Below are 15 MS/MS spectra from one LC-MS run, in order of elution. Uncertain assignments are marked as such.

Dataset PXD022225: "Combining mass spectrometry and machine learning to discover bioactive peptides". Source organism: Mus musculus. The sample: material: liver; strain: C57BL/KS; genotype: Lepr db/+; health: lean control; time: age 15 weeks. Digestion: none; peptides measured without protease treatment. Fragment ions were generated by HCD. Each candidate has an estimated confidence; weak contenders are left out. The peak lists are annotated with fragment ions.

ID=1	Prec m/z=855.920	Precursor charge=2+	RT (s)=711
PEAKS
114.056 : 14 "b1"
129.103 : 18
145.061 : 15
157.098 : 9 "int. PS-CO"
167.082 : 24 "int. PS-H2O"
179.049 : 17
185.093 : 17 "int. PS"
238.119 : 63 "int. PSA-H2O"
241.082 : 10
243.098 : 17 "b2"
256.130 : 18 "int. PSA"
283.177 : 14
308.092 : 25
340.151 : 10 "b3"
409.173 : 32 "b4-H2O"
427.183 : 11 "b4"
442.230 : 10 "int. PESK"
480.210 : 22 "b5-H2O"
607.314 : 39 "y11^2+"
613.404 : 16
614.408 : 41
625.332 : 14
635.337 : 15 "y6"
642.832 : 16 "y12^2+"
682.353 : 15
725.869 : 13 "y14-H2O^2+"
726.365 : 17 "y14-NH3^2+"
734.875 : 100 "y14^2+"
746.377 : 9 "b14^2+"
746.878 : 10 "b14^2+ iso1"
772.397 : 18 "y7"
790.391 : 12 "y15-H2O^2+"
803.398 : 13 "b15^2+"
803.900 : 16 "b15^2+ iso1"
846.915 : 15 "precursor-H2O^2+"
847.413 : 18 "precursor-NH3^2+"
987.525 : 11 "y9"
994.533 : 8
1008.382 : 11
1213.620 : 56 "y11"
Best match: [+42.0106]-AEPSAPESKHKSSLNS
Match probability: 99%
Modifications: acetylation on the N-terminus

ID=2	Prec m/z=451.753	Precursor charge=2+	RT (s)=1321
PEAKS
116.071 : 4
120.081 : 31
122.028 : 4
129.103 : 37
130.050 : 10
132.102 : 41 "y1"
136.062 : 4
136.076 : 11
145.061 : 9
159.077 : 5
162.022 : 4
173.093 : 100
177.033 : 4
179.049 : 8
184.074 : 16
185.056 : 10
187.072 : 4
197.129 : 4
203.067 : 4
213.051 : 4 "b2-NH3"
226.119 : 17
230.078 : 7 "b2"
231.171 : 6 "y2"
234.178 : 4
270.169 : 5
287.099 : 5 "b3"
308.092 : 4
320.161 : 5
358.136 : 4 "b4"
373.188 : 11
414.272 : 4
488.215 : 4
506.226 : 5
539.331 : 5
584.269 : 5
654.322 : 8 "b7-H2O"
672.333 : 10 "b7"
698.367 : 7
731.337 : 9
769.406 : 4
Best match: DNGAKSVVL
Match probability: 99%
Modifications: none

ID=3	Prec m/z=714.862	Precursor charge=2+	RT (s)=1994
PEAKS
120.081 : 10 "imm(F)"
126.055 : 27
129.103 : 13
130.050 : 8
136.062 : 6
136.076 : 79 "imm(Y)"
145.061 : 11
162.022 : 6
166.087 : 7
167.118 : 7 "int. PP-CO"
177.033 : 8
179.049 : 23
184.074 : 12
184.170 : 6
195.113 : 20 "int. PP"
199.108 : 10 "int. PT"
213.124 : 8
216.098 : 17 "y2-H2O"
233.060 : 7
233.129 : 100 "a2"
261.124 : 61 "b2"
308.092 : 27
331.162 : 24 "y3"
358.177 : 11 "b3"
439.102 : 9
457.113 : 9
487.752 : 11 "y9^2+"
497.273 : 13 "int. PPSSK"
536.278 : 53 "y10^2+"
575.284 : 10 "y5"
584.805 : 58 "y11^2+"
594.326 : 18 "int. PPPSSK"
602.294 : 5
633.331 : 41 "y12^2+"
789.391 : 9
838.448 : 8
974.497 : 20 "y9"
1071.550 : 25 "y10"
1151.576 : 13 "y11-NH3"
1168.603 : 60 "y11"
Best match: YPPPPSSKPFPTN
Match probability: 99%
Modifications: none

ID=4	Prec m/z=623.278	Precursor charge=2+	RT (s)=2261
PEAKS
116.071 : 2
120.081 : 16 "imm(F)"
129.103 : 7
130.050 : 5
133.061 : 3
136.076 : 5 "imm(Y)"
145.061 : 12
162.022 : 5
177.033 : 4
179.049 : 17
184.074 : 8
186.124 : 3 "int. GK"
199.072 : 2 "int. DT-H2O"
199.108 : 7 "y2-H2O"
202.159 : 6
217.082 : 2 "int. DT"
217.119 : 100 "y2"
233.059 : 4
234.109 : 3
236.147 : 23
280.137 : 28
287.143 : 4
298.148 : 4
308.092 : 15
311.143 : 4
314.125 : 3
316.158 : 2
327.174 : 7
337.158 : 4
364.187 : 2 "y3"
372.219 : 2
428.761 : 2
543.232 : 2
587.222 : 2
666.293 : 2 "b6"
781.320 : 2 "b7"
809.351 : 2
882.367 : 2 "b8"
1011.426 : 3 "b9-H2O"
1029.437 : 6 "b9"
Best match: YGKGEMDTFPT
Match probability: 90%
Modifications: none

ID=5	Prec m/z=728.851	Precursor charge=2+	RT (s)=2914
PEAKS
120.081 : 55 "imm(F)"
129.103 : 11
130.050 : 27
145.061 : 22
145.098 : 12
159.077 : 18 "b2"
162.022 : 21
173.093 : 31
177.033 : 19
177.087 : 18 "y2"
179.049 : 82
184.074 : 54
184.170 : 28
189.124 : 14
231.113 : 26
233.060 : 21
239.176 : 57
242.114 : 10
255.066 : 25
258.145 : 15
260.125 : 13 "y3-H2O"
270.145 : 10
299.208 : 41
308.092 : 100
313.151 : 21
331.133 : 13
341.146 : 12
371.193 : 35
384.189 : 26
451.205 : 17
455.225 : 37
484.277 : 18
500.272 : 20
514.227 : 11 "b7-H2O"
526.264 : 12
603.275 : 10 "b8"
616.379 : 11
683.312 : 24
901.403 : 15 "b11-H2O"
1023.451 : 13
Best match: TGSSGAAATQSLFTAS
Match probability: 60%
Close rivals: other - 40%

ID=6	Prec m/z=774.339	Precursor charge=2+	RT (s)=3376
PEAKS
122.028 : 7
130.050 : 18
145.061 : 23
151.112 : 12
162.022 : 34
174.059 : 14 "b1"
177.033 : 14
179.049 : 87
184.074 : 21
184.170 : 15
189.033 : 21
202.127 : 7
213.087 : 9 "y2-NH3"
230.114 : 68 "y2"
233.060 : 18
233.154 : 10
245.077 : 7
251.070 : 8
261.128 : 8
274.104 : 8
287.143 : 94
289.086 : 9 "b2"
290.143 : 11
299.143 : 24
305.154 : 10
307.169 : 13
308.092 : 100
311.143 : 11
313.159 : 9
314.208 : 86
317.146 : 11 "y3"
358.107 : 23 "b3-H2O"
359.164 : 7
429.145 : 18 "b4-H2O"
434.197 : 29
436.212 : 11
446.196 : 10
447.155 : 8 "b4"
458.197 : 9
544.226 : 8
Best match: [+42.0106]-MDSASQDINLNSPN
Match probability: 90%
Modifications: acetylation on the N-terminus

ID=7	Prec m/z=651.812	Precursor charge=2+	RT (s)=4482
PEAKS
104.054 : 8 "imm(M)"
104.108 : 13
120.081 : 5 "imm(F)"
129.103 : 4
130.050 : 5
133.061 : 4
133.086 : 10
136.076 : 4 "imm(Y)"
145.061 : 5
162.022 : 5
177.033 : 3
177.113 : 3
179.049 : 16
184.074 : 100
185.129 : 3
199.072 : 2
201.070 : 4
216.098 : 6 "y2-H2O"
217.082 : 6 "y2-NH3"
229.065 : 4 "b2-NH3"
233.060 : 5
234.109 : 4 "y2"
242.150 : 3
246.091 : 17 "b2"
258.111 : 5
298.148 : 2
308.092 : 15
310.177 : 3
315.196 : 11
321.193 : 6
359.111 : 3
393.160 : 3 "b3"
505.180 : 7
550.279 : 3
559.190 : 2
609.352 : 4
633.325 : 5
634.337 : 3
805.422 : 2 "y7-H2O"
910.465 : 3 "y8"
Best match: MNFSGKYQLQS
Match probability: 90%
Modifications: none

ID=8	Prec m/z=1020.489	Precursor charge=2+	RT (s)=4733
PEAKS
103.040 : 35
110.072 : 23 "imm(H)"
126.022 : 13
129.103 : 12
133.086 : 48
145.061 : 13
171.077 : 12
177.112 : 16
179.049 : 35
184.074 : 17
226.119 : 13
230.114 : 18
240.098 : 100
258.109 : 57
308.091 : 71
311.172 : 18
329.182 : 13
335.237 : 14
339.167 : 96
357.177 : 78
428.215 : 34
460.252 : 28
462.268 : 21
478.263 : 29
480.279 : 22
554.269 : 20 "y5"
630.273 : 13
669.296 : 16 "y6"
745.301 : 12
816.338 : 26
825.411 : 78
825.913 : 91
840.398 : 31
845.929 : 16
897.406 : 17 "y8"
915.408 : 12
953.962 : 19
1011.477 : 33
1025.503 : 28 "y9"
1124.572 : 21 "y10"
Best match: AGLGANSDVMVKLDDGHLNN
Match probability: 90%
Modifications: none

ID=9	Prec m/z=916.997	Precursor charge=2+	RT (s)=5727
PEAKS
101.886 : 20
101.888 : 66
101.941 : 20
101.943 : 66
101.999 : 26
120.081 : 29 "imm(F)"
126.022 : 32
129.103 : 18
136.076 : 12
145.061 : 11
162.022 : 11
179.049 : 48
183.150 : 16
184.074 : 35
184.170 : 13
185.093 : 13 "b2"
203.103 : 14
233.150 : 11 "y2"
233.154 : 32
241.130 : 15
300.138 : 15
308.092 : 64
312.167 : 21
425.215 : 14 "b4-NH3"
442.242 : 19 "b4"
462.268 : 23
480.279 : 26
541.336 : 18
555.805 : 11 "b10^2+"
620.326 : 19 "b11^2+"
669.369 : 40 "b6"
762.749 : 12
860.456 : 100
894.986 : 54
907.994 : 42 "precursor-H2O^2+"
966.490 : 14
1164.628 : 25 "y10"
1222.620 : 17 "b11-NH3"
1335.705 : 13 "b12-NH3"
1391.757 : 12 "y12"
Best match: [+42.0106]-AATRVQPSTREIFTTL
Match probability: 90%
Modifications: acetylation on the N-terminus

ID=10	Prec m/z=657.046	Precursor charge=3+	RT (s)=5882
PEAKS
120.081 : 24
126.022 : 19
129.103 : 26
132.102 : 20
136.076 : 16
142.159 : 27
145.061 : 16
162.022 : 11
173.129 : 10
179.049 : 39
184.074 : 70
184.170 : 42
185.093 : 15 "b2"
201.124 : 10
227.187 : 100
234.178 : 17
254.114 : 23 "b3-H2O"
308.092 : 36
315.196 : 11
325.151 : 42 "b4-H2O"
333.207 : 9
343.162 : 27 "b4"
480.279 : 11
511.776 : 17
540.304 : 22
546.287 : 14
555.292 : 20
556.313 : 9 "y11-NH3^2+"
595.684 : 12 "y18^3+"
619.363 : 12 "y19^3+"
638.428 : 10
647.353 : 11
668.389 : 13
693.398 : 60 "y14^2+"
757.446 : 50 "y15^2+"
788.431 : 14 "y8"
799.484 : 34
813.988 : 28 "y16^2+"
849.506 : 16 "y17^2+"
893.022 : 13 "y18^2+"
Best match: [+42.0106]-AASAIKGLSALRSSTGRPIA
Match probability: 90%
Modifications: acetylation on the N-terminus

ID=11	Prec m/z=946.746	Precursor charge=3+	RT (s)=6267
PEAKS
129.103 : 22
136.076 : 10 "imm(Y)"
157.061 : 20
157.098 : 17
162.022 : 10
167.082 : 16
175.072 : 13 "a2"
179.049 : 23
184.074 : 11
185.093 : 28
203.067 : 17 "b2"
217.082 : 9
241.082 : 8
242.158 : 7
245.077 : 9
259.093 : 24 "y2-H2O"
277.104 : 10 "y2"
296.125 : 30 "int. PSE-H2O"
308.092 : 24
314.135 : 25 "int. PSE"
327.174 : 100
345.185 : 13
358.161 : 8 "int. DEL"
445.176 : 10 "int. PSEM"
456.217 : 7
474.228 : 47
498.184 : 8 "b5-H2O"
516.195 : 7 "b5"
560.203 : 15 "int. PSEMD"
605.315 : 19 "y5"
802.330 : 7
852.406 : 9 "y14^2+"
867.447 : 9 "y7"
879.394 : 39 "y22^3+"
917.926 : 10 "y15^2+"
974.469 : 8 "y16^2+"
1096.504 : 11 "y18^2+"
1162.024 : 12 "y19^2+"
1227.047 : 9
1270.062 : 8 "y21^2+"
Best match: SDPSEMDELMSEEAYEKYVKSIEE
Match probability: 90%
Modifications: none

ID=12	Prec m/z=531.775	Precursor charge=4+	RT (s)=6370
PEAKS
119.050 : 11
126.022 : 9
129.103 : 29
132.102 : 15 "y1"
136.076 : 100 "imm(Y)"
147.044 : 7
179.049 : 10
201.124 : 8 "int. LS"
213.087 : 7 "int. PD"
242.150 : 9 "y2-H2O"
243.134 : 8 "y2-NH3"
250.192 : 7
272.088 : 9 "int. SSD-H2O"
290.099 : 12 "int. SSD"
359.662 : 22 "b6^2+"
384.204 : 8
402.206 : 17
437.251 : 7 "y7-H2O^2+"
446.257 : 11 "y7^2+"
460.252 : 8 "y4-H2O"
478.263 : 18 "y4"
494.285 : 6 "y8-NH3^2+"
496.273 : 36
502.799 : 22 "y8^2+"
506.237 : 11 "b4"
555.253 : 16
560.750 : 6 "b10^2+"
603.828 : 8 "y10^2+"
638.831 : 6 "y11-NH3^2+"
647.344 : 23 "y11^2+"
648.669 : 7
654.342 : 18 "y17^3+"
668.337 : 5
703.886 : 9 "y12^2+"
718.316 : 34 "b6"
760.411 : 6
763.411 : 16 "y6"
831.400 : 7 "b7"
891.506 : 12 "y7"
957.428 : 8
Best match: YGREPDLSSDIKERFAQL
Match probability: 99%
Modifications: none

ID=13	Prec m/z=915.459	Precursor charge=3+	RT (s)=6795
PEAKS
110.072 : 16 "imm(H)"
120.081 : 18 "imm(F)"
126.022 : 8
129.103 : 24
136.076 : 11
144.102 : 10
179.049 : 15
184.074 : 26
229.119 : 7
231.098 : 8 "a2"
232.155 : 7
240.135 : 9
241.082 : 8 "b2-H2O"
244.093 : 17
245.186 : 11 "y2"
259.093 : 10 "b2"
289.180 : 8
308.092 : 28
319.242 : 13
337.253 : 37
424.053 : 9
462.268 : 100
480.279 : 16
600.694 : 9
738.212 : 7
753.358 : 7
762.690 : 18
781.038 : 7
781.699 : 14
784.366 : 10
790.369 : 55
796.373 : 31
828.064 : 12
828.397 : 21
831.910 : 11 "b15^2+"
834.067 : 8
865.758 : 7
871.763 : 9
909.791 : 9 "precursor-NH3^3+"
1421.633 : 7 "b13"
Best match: EEASSTGRNFNVEKINGEWHTIIL
Match probability: 60%
Close rivals: other - 40%

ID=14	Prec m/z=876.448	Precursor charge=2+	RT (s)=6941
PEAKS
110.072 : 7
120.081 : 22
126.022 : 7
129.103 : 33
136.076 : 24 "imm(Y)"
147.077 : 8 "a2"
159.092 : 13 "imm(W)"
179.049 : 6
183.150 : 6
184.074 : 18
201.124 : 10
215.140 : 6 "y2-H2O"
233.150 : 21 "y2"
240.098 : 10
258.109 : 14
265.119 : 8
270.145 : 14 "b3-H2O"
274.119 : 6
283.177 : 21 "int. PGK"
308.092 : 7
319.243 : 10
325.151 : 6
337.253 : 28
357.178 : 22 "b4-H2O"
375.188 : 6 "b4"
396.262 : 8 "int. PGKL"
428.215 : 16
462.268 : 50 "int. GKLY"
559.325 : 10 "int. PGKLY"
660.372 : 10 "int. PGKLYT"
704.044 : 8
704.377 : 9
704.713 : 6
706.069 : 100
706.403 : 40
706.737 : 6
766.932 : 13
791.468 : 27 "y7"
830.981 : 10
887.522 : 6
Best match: SSISWDGLDPGKLYTL
Match probability: 60%
Close rivals: other - 40%

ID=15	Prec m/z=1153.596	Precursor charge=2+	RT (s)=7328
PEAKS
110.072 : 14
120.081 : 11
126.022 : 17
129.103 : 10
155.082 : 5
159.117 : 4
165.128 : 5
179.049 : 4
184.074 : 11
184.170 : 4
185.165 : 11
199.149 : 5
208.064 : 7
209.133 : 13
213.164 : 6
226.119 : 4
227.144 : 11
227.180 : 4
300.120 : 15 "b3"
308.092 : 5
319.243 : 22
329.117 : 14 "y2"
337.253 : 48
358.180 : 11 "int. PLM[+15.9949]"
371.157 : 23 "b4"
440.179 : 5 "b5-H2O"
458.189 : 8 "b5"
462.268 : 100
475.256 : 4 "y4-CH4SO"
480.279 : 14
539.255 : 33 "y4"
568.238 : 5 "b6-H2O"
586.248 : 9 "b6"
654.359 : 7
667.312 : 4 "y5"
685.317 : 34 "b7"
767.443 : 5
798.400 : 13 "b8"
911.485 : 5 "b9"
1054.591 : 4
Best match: [+42.0106]-ADAASQVLLGSGLTILSQPLM[+15.9949]Y
Match probability: 90%
Modifications: acetylation on the N-terminus and oxidation on M21